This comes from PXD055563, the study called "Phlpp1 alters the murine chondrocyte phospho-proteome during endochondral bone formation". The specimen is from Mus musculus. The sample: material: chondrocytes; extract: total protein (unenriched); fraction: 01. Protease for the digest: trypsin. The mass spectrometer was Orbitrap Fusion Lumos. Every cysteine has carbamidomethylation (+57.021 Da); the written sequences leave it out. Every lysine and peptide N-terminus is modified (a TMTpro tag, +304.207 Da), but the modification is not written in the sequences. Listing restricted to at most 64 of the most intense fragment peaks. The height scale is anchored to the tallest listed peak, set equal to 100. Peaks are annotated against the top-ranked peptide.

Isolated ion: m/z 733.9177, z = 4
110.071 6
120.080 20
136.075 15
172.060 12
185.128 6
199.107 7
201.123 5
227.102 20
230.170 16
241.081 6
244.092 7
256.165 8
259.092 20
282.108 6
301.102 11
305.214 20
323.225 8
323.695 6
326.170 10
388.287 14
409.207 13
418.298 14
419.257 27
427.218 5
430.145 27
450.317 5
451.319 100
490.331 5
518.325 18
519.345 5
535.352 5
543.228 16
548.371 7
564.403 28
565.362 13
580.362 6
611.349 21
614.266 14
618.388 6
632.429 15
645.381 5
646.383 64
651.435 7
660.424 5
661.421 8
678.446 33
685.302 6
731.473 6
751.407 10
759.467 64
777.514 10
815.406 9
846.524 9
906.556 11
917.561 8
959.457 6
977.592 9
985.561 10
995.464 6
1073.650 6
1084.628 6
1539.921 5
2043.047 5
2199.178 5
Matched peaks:
| m/z | ion |
|---|---|
| 185.128 | internal-AL |
| 199.107 | internal-PE-CO |
| 201.123 | internal-VT |
| 227.102 | internal-PE |
| 241.081 | internal-EE-H2O |
| 244.092 | internal-NE |
| 256.165 | internal-ALA |
| 259.092 | internal-EE |
| 305.214 | whole tag |
| 326.170 | internal-PEV |
| 419.257 | b(1) |
| 427.218 | internal-PEVT |
| 451.319 | y(1) |
| 490.331 | a(2) |
| 518.325 | b(2) |
| 564.403 | y(2) |
| 618.388 | a(3) |
| 646.383 | b(3) |
| 661.421 | y(3)-NH3 |
| 678.446 | y(3) |
| 731.473 | a(4) |
| 759.467 | b(4) |
| 777.514 | y(4) |
| 906.556 | y(5) |
| 977.592 | y(6) |
| 985.561 | b(6) |
| 1073.650 | y(7)-NH3 |
| 1084.628 | b(7) |
Candidate: NVQLPEVTINEETALAEVNLK
Conf.: 0.99
Mods: only the fixed ones; Precursor error: +0.1 ppm; Intensity explained: 59%; Cleavages seen: 12 of 20; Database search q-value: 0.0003; Organism: Mus musculus; Precursor neutral mass: 2931.642 Da; Order not fixed by the main ion series: P5-E6, T8-L15